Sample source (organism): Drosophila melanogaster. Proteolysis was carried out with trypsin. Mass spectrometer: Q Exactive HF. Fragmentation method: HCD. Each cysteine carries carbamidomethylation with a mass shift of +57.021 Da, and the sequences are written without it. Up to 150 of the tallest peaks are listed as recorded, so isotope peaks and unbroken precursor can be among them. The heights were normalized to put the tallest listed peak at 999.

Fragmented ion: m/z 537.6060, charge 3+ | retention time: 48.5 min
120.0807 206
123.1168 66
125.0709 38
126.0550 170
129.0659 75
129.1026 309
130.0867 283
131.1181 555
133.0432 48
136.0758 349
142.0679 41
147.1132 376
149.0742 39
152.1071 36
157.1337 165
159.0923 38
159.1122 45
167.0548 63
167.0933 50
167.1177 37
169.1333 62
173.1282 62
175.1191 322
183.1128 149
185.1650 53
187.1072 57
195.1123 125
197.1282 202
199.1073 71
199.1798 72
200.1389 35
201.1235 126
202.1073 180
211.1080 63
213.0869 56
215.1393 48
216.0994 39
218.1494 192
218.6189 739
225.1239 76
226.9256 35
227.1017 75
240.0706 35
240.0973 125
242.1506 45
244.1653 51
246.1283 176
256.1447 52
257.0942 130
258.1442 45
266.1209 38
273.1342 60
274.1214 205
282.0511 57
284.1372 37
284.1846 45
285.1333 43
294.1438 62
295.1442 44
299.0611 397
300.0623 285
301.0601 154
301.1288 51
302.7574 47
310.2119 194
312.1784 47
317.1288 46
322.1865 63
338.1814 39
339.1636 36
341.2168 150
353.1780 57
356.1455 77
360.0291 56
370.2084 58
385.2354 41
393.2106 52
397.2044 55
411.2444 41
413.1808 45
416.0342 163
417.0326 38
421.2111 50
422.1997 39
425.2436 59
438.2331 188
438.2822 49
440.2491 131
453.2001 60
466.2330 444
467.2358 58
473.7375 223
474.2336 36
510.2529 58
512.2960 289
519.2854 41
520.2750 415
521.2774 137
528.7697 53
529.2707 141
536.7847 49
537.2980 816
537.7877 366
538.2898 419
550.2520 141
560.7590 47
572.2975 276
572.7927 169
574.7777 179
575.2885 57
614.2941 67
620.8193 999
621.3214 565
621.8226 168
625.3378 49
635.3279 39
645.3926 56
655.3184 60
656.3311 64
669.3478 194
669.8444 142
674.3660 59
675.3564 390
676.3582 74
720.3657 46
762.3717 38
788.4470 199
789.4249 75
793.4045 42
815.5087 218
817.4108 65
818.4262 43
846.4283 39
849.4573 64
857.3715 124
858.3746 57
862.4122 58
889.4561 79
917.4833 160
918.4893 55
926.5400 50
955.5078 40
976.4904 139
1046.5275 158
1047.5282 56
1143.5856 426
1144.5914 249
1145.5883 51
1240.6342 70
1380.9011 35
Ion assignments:
y1: 175.1191
y2: 312.1784
y4: 512.2960
y5: 675.3564
y5++: 338.1814
y6: 788.4470
y7: 917.4833
y8: 1046.5275
y9: 1143.5856
y9++: 572.2975
y10: 1240.6342
y10++: 620.8193
y11++: 669.3478
b2: 274.1214
a2: 246.1283
internal PEE: 356.1455
internal PPPE: 421.2111
internal PPEE: 453.2001
internal PPPEE: 550.2520
Imm-C(cam): 133.0432
Imm-Y: 136.0758
y10++ isotope: 621.3214
y10++ 2nd isotope: 621.8226
y11++ isotope: 669.8444
y5 isotope: 676.3582
y7 isotope: 918.4893
y8 isotope: 1047.5282
y9 isotope: 1144.5914
y9 2nd isotope: 1145.5883
Best hit: LCPPPEEIYSIHR, firm
Calculated mass: 1609.7923 Da
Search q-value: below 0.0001
Protein match: Coenzyme Q8 (Coq8, Q9VYI6)
Organism: Drosophila melanogaster
Precursor neutral mass: 1609.796 Da
Residues whose order the peaks leave open: L1-C2, S10-I11